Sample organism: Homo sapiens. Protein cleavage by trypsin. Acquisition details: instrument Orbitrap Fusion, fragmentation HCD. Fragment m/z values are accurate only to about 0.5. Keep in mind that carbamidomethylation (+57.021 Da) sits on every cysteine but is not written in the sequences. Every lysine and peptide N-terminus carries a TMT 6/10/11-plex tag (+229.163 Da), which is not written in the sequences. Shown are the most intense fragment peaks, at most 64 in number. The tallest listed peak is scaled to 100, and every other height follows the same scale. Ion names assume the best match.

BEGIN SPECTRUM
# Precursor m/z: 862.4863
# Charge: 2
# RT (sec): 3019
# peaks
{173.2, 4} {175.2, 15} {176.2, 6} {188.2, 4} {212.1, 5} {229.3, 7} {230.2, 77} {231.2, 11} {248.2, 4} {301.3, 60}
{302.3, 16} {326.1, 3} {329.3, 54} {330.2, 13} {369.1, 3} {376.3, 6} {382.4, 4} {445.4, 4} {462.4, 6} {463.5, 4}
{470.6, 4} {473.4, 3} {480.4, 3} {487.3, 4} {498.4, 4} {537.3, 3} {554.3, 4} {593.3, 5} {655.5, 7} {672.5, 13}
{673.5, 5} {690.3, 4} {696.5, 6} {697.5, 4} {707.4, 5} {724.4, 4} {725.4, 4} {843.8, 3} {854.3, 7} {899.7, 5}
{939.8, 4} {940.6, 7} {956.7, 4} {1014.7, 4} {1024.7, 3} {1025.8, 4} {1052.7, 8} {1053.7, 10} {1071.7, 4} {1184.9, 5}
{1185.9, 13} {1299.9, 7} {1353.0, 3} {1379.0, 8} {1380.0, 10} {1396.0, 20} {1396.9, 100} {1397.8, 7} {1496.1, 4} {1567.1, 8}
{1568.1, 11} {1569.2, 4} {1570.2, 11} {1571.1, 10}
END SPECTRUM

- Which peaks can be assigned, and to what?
  301.3 = a1 | 329.3 = b1 | 1396.0 = y16 | 175.2 = y1 | 672.5 = y6 | 1053.7 = y12-NH3 | 1052.7 = b11 | 655.5 = y6-NH3 | 462.4 = y4 | 673.5 = y6 isotope | 899.7 = y9 | 956.7 = y10 | 445.4 = y4-NH3 | 1024.7 = a11

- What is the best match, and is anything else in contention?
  {"VPNGGGGGGGLPISTVR": 0.99}

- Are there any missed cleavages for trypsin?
  Count: 0.

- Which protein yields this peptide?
  Cyclin-dependent kinase 4 (CDK4, P11802), residues 39 to 55.

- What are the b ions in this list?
  b1 and b11.